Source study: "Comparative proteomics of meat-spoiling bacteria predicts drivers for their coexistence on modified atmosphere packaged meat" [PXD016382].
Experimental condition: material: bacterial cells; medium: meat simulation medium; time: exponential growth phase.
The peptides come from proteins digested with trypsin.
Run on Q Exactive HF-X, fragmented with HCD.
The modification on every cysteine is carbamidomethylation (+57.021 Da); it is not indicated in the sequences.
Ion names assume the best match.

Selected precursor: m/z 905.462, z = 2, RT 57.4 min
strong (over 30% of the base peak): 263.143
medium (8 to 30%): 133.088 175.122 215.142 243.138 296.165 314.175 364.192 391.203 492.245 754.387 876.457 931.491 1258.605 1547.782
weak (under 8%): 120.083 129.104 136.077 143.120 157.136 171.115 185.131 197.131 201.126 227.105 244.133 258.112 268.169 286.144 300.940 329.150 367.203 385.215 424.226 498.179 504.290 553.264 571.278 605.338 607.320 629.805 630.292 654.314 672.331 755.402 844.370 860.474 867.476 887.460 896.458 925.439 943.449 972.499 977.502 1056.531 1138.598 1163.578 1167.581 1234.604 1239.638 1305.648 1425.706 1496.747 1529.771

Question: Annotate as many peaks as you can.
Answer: y2 +PF 263.143, y3 +T 364.192, y5 +DK 607.320, y6 +F 754.387, y7 +I 867.476, y10 +GDV 1138.598, y11 +T 1239.638, y13 +GE 1425.706, y14 +A 1496.747, b2 +EL 243.138, b3 +A 314.175, b4 +A 385.215, b6 +GE 571.278, b7 +T 672.331, b9 +GD 844.370, b10 +V 943.449, b11 +I 1056.531, b15 1547.782, b3-H2O 296.165, b4-H2O 367.203, b5-H2O 424.226, b6-H2O 553.264, b7-H2O 654.314, b10-H2O 925.439, b15-H2O 1529.771, a2 215.142, parent-H2O^2 896.458, int(LA-CO) 157.136, int(LA) 185.131, int(DK) 244.133, int(AGE) 258.112, int(AAGE) 329.150, int(FDK) 391.203, int(IFDK) 504.290, immonium F 120.083

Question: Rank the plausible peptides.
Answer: ELAAGETGDVIFDKTPF
Match probability: 0.99
Also possible: none